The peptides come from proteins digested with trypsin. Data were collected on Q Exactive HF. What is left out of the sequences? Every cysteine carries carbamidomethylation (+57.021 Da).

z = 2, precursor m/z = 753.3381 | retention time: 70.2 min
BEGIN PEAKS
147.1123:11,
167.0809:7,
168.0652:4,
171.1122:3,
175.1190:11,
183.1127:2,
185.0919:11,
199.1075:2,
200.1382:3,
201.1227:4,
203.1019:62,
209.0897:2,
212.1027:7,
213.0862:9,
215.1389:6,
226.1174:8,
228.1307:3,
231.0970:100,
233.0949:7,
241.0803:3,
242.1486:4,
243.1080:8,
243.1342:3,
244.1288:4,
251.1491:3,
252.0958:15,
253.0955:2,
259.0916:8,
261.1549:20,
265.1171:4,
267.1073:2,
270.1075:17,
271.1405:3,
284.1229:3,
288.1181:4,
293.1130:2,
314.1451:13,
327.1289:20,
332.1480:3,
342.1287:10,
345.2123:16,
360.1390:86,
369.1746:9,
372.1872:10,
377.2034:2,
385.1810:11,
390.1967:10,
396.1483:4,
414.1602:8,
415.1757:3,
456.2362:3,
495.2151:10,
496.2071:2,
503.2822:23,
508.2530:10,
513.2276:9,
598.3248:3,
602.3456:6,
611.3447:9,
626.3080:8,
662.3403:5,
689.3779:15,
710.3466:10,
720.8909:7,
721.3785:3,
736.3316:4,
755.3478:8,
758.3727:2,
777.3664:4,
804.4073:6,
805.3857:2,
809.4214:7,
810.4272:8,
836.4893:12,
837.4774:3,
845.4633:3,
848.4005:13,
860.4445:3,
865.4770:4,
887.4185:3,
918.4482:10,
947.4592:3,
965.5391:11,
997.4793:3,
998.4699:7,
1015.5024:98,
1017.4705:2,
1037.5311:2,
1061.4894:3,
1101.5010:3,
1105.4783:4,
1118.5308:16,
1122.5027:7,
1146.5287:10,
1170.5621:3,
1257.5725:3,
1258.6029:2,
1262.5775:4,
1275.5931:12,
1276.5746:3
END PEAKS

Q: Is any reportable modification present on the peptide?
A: No, there is none to report.

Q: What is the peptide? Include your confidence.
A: TEEMPNDSVLENK
Match confidence: very high

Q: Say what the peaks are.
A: y1 = 147.1123, a2 = 203.1019, int(PN) = 212.1027, b2-18 = 213.0862, int(LE-28) = 215.1389, b2 = 231.0970, int(EE-18) = 241.0803, int(LE) = 243.1342, y2-17 = 244.1288, int(EE) = 259.0916, y2 = 261.1549, int(PND) = 327.1289, a3 = 332.1480, b3-18 = 342.1287, b3 = 360.1390, y3-18 = 372.1872, y3 = 390.1967, int(PNDS) = 414.1602, y4 = 503.2822, y9(2+) = 508.2530, int(PNDSV) = 513.2276, y5 = 602.3456, int(PNDSVL) = 626.3080, y6 = 689.3779, y7 = 804.4073, y8 = 918.4482, y9-17 = 998.4699, y9 = 1015.5024, y11-18 = 1257.5725, y11 = 1275.5931

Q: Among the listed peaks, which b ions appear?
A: b2 and b3.

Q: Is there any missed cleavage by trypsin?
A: None.

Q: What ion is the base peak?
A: The peak at m/z 231.0970 is the ion b2, which here means the first 2 residues (TE), charge 1+.

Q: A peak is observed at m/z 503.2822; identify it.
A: m/z 503.2822 = y4; the last 4 residues (LENK), charge 1+.